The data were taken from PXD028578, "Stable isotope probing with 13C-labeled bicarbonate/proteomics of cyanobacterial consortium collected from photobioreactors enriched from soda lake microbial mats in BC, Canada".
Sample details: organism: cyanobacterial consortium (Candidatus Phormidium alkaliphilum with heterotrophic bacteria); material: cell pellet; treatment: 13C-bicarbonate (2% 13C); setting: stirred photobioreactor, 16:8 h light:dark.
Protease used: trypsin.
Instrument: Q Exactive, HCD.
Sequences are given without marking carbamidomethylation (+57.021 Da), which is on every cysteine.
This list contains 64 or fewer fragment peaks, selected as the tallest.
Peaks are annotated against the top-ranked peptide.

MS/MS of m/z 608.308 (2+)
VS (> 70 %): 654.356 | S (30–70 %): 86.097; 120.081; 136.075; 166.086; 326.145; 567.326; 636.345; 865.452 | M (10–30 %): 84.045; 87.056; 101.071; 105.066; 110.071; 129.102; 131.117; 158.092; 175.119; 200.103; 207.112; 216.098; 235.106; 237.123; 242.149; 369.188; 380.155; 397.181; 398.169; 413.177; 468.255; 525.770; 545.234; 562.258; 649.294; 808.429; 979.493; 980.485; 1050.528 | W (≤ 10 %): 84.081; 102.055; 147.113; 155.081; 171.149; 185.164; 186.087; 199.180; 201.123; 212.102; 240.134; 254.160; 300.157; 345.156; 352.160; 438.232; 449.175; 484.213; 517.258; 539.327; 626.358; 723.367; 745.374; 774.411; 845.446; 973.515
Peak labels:
- 166.086: y1
- 237.123: y2
- 562.258: y6
- 649.294: y7
- 254.160: b2
- 369.188: b3
- 468.255: b4
- 567.326: b5
- 654.356: b6
- 808.429: b8
- 865.452: b9
- 979.493: b10
- 1050.528: b11
- 525.770: b11^2
- 545.234: y6-17
- 352.160: b3-17
- 636.345: b6-18
- 517.258: b11-17^2
- 539.327: a5
- 626.358: a6
- 155.081: internal PG
- 158.092: internal NA-28
- 186.087: internal NA
- 212.102: internal PGG
- 326.145: internal PGGN
- 397.181: internal PGGNA
- 87.056: Imm-N
- 120.081: Imm-F
Likeliest peptide: RPDVVSPGGNAF
Reliability: 99%
Modifications: none; Backbone bonds with an ion: 9 of 11; Precursor neutral mass: 1214.601 Da; Termini: one end was not made by the enzyme